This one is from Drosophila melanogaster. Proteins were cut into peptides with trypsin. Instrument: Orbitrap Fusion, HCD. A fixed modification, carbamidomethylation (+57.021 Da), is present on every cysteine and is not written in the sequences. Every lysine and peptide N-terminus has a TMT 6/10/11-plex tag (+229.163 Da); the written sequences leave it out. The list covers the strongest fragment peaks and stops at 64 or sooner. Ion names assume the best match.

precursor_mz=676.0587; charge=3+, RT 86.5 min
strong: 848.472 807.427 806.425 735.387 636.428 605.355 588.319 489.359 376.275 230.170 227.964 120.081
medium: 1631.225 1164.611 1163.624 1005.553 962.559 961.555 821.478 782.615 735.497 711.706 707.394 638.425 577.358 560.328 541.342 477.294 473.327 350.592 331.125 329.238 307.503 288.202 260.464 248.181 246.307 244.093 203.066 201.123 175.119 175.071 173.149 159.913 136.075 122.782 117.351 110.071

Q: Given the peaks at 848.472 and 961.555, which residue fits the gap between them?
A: They sit 113.083 apart, and that matches leucine or isoleucine (L/I) (residue mass 113.084).

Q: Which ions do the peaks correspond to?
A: 376.275 (y1 +K), 489.359 (y2 +I), 636.428 (y3 +F), 735.497 (y4 +V), 588.319 (b3 +ETQ), 735.387 (b4 +F), 848.472 (b5 +L), 961.555 (b6 +L), 1163.624 (b8 +SD), 560.328 (a3), 707.394 (a4), 175.071 (internal SD-CO), 201.123 (internal LS), 203.066 (internal SD), 244.093 (internal DQ), 331.125 (internal SDQ), 120.081 (immonium F), 230.170 (tag ion), 962.559 (b6 iso1)

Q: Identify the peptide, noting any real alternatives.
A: ETQFLLSDQVFIK (firm, 99%)

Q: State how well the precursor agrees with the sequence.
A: The error is -0.5 ppm, given a calculated m/z of 676.0590.